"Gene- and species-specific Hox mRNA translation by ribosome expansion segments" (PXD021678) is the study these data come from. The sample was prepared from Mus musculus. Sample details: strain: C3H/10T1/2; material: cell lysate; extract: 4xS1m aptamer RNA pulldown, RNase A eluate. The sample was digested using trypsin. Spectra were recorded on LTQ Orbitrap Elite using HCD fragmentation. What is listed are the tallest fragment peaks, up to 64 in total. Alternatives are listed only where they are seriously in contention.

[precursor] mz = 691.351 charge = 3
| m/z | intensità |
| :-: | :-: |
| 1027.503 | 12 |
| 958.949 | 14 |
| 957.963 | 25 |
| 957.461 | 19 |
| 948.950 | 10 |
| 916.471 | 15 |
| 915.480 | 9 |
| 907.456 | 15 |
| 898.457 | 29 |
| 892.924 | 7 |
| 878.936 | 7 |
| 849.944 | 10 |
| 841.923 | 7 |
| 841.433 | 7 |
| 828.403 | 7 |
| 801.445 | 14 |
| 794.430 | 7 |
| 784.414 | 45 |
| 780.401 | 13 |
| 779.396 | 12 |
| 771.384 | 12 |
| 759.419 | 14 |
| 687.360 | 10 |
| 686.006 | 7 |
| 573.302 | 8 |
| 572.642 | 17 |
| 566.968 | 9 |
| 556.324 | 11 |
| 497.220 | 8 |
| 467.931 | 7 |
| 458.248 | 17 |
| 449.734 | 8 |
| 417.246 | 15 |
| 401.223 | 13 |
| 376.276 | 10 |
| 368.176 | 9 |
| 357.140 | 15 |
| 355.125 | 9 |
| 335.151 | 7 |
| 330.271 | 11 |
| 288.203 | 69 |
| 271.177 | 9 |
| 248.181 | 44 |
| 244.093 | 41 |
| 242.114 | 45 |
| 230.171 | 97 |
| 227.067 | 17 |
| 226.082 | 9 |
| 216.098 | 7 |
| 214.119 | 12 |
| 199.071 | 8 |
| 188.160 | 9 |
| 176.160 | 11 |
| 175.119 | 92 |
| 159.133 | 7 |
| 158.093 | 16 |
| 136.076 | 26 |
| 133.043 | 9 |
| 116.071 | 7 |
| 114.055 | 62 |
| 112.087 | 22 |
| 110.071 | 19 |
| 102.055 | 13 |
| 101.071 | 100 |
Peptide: [+42.0106]-AQDQGEK[+229.1629]ENPMRELR
Match confidence: confident, 99%
Mods: acetylation on the N-terminus and a TMT 6/10/11-plex tag on K7
Molecular formula: C82[13C]4H143N26[15N]O30S
Theoretical neutral mass: 2071.0319 Da
Share of listed intensity explained: 67%
Bonds covered: 9 of 14
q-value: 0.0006
Protein: Large ribosomal subunit protein uL5 (Rpl11, Q9CXW4)
Observed mass: 2071.031 Da
Order taken from the database: G5-E8, P10-R12
Interpreted peaks: 101.071: Imm-Q, 102.055: Imm-E, 112.087: Imm-R-NH3, 114.055: b1, 158.093: y1-NH3, 175.119: y1, 214.119: a2, 216.098: QD-CO internal, 230.171: cleaved tag, 242.114: b2, 244.093: QD internal, 271.177: y2-NH3, 288.203: y2, 357.140: b3, 401.223: y6++, 417.246: y3, 449.734: y7-NH3++, 458.248: y7++, 556.324: y4-NH3, 572.642: y12+++, 687.360: y5-NH3, 784.414: y6-NH3, 794.430: y11++, 801.445: y6, 828.403: b12++, 849.944: y12-NH3++, 892.924: b13++, 898.457: y7-NH3, 907.456: y13-NH3++, 915.480: y7, 1027.503: y8-NH3